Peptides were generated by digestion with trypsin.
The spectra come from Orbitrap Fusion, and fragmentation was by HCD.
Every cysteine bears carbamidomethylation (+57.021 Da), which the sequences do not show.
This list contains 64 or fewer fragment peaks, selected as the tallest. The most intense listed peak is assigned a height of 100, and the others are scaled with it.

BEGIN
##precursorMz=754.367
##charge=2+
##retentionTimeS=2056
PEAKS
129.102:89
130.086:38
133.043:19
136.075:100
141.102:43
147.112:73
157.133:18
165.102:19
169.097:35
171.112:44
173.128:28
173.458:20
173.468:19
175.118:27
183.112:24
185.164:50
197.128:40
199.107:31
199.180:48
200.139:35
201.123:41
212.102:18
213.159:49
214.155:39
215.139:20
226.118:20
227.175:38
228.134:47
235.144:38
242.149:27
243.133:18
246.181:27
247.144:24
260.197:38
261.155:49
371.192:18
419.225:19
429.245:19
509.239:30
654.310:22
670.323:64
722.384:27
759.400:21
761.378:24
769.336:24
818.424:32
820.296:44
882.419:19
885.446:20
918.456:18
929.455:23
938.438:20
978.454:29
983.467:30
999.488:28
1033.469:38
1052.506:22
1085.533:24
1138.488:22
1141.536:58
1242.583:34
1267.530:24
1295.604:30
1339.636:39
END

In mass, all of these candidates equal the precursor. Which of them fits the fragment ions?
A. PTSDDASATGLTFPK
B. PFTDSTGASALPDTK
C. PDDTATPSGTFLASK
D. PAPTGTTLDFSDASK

Option: D; peptide: PAPTGTTLDFSDASK. Matches among the b and y ions: 2 for A, 1 for B, 1 for C and 10 for D.

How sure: 0.99
Peak identities:
129.102: y1-H2O
130.086: y1-NH3
141.102: a2
147.112: y1
169.097: b2
654.310: y6
670.323: y13 2+
769.336: y7
882.419: y8
983.467: y9
1141.536: y11
1242.583: y12
1339.636: y13